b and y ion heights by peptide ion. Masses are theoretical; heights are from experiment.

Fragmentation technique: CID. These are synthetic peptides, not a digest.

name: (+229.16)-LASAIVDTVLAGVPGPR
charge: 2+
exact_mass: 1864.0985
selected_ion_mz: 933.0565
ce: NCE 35
	483.790 [10] y(10)++
	501.323 [39] b(3)+
	525.314 [5] y(5)+
	541.304 [7] y(11)++
	572.361 [53] b(4)+
	582.336 [15] y(6)+
	653.373 [16] y(7)+
	685.445 [67] b(5)+
	766.457 [21] y(8)+
	784.513 [27] b(6)+
	865.525 [20] y(9)+
	899.540 [53] b(7)+
	966.573 [100] y(10)+
	1000.588 [12] b(8)+
	1081.600 [65] y(11)+
	1099.656 [13] b(9)+
	1180.668 [70] y(12)+
	1212.740 [18] b(10)+
	1283.777 [15] b(11)+
	1293.753 [40] y(13)+
	1340.799 [17] b(12)+
	1364.790 [23] y(14)+
	1439.867 [16] b(13)+
	1451.822 [35] y(15)+
	1522.859 [41] y(16)+
	1690.994 [2] b(16)+

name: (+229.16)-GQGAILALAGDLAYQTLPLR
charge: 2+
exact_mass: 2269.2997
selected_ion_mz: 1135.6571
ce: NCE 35
	385.256 [11] y(3)+
	415.250 [13] b(2)+
	472.272 [20] b(3)+
	498.340 [6] y(4)+
	543.309 [55] b(4)+
	599.388 [8] y(5)+
	656.393 [67] b(5)+
	727.446 [9] y(6)+
	751.422 [2] y(14)++
	769.477 [65] b(6)+
	840.514 [70] b(7)+
	890.509 [16] y(7)+
	953.598 [55] b(8)+
	961.547 [18] y(8)+
	1024.635 [44] b(9)+
	1074.631 [100] y(9)+
	1081.657 [10] b(10)+
	1189.658 [12] y(10)+
	1196.684 [65] b(11)+
	1246.679 [62] y(11)+
	1309.768 [11] b(12)+
	1317.716 [73] y(12)+
	1380.805 [17] b(13)+
	1430.800 [54] y(13)+
	1501.837 [64] y(14)+
	1543.868 [11] b(14)+
	1614.921 [53] y(15)+
	1671.927 [8] b(15)+
	1728.005 [18] y(16)+
	1772.974 [5] b(16)+
	1799.043 [7] y(17)+
	1856.064 [11] y(18)+
	1886.058 [9] b(17)+
	1984.123 [2] y(19)+

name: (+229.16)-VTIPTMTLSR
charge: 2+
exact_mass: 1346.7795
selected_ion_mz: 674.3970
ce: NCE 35
	329.239 [31] b(1)+
	375.235 [2] y(3)+
	430.286 [43] b(2)+
	476.283 [3] y(4)+
	543.370 [53] b(3)+
	607.323 [3] y(5)+
	640.423 [5] b(4)+
	708.371 [2] y(6)+
	741.471 [12] b(5)+
	805.424 [100] y(7)+
	872.511 [12] b(6)+
	918.508 [21] y(8)+
	973.559 [16] b(7)+
	1019.555 [84] y(9)+
	1086.643 [7] b(8)+
	1173.675 [10] b(9)+

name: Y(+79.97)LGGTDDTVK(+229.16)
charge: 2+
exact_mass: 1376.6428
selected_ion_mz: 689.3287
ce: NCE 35
	357.121 [10] b(2)+
	376.276 [100] y(1)+
	414.142 [7] b(3)+
	454.250 [3] y(6)++
	471.164 [8] b(4)+
	475.344 [31] y(2)+
	482.761 [3] y(7)++
	511.272 [31] y(8)++
	567.814 [9] y(9)++
	572.212 [12] b(5)+
	576.392 [29] y(3)+
	802.266 [8] b(7)+
	806.446 [19] y(5)+
	903.313 [6] b(8)+
	907.493 [14] y(6)+
	964.515 [14] y(7)+
	1002.382 [28] b(9)+
	1021.536 [29] y(8)+

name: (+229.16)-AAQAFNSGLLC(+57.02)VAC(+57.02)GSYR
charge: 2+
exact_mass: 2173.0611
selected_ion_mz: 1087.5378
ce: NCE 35
	338.182 [3] y(2)+
	372.244 [36] b(2)+
	425.214 [3] y(3)+
	482.236 [23] y(4)+
	500.303 [93] b(3)+
	543.247 [13] y(9)++
	571.340 [75] b(4)+
	599.789 [3] y(10)++
	628.300 [1] y(11)++
	642.266 [33] y(5)+
	671.816 [4] y(12)++
	713.304 [85] y(6)+
	718.409 [59] b(5)+
	728.837 [1] y(13)++
	802.371 [4] y(14)++
	812.372 [48] y(7)+
	832.451 [64] b(6)+
	901.919 [5] y(16)++
	919.484 [39] b(7)+
	937.438 [5] y(17)++
	972.403 [83] y(8)+
	976.505 [60] b(8)+
	1089.589 [21] b(9)+
	1198.571 [24] y(10)+
	1202.673 [75] b(10)+
	1255.592 [68] y(11)+
	1342.624 [65] y(12)+
	1362.704 [40] b(11)+
	1456.667 [100] y(13)+
	1461.772 [36] b(12)+
	1532.809 [33] b(13)+
	1603.736 [96] y(14)+
	1674.773 [73] y(15)+
	1692.840 [15] b(14)+
	1749.861 [4] b(15)+
	1802.831 [32] y(16)+
	1836.893 [7] b(16)+
	1873.868 [39] y(17)+
	1999.957 [16] b(17)+

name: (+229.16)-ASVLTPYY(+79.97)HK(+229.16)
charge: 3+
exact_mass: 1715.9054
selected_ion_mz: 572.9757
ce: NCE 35
	257.171 [6] y(2)++
	301.207 [1] b(1)+
	376.276 [18] y(1)+
	378.686 [11] y(3)++
	388.239 [2] b(2)+
	460.217 [5] y(4)++
	487.308 [8] b(3)+
	508.744 [100] y(5)++
	513.335 [17] y(2)+
	559.268 [13] y(6)++
	600.392 [16] b(4)+
	615.810 [1] y(7)++
	671.326 [6] b(9)++
	701.440 [48] b(5)+
	756.364 [7] y(3)+
	919.428 [3] y(4)+
	961.556 [4] b(7)+
	1016.480 [4] y(5)+
	1204.585 [2] b(8)+

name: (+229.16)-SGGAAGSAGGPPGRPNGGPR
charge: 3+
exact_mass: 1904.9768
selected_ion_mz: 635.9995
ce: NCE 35
	272.172 [7] y(2)+
	317.202 [11] b(1)+
	329.193 [4] y(3)+
	374.224 [7] b(2)+
	377.209 [2] y(7)++
	386.215 [24] y(4)+
	405.720 [7] y(8)++
	431.245 [11] b(3)+
	454.246 [2] y(9)++
	500.258 [9] y(5)+
	502.282 [64] b(4)+
	531.284 [11] y(11)++
	559.794 [16] y(12)++
	573.319 [31] b(5)+
	595.313 [31] y(13)++
	597.310 [100] y(6)+
	655.344 [78] b(14)++
	667.340 [22] y(15)++
	702.858 [27] y(16)++
	703.871 [4] b(15)++
	717.373 [42] b(7)+
	738.377 [13] y(17)++
	753.411 [7] y(7)+
	760.892 [27] b(16)++
	766.887 [31] y(18)++
	788.410 [24] b(8)+
	789.403 [20] b(17)++
	795.398 [84] y(19)++
	810.433 [4] y(8)+
	817.913 [44] b(18)++
	845.431 [40] b(9)+
	866.440 [80] b(19)++
	902.453 [98] b(10)+
	907.486 [4] y(9)+
	999.506 [2] b(11)+
	1004.538 [2] y(10)+
	1096.558 [4] b(12)+

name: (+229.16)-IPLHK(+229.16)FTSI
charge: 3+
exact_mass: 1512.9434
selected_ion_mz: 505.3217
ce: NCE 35
	219.134 [7] y(2)+
	320.182 [2] y(3)+
	343.254 [24] b(1)+
	345.729 [48] b(4)++
	440.307 [9] b(2)+
	467.250 [100] y(4)+
	481.287 [24] y(6)++
	524.358 [93] b(5)++
	553.391 [80] b(3)+
	586.355 [11] y(8)++
	597.892 [28] b(6)++
	648.416 [11] b(7)++
	690.450 [7] b(4)+
	691.932 [7] b(8)++
	824.508 [28] y(5)+
	961.567 [4] y(6)+

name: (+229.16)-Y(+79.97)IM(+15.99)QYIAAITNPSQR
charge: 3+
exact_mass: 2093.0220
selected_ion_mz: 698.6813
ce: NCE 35
	301.156 [7] y(5)++
	303.178 [5] y(2)+
	351.680 [2] y(6)++
	390.210 [5] y(3)+
	408.222 [5] y(7)++
	443.741 [7] y(8)++
	473.200 [23] b(1)+
	479.259 [7] y(9)++
	487.262 [95] y(4)+
	535.801 [9] y(10)++
	586.284 [74] b(2)+
	601.305 [100] y(5)+
	617.333 [16] y(11)++
	681.362 [98] y(12)++
	702.353 [9] y(6)+
	733.319 [9] b(3)+
	754.880 [7] y(13)++
	811.422 [7] y(14)++
	815.437 [42] y(7)+
	861.378 [19] b(4)+
	886.474 [30] y(8)+
	957.511 [35] y(9)+
	1024.441 [19] b(5)+
	1070.595 [7] y(10)+
	1137.525 [14] b(6)+
	1208.562 [7] b(7)+
	1279.599 [7] b(8)+

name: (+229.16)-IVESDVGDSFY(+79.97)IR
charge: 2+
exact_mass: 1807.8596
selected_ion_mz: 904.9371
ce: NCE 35
	288.203 [1] y(2)+
	343.254 [17] b(1)+
	442.323 [13] b(2)+
	469.194 [2] y(7)++
	531.233 [7] y(3)+
	571.365 [22] b(3)+
	576.242 [4] y(9)++
	619.758 [2] y(10)++
	658.397 [9] b(4)+
	678.301 [6] y(4)+
	684.279 [6] y(11)++
	733.814 [7] y(12)++
	765.333 [97] y(5)+
	773.424 [80] b(5)+
	872.493 [100] b(6)+
	880.360 [12] y(6)+
	929.514 [9] b(7)+
	937.382 [18] y(7)+
	1036.450 [49] y(8)+
	1044.541 [83] b(8)+
	1131.573 [7] b(9)+
	1151.477 [5] y(9)+
	1238.509 [16] y(10)+
	1278.641 [5] b(10)+
	1367.552 [4] y(11)+
	1466.620 [17] y(12)+
	1521.671 [3] b(11)+
	1634.755 [13] b(12)+

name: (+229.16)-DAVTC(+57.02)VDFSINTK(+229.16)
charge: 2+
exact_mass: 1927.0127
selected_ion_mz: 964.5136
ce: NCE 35
	345.197 [23] b(1)+
	376.276 [9] y(1)+
	416.234 [23] b(2)+
	477.323 [10] y(2)+
	515.303 [29] b(3)+
	591.366 [23] y(3)+
	616.350 [12] b(4)+
	704.450 [10] y(4)+
	776.381 [20] b(5)+
	791.482 [18] y(5)+
	792.419 [4] y(12)++
	875.449 [18] b(6)+
	938.551 [100] y(6)+
	990.476 [87] b(7)+
	1053.578 [33] y(7)+
	1137.545 [10] b(8)+
	1152.646 [15] y(8)+
	1224.577 [10] b(9)+
	1312.677 [14] y(9)+
	1337.661 [8] b(10)+
	1413.724 [32] y(10)+
	1451.704 [5] b(11)+
	1512.793 [8] y(11)+
	1552.751 [4] b(12)+
	1583.830 [11] y(12)+

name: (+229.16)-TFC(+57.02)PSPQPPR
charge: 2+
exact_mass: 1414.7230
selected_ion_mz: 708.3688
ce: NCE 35
	272.172 [2] y(2)+
	331.218 [23] b(1)+
	369.224 [21] y(3)+
	469.729 [1] y(8)++
	478.286 [23] b(2)+
	497.283 [2] y(4)+
	543.263 [1] y(9)++
	594.336 [23] y(5)+
	638.317 [53] b(3)+
	681.368 [9] y(6)+
	735.370 [2] b(4)+
	778.421 [100] y(7)+
	822.402 [34] b(5)+
	919.455 [2] b(6)+
	938.451 [46] y(8)+
	1047.513 [81] b(7)+
	1085.520 [50] y(9)+
	1144.566 [2] b(8)+
	1241.619 [6] b(9)+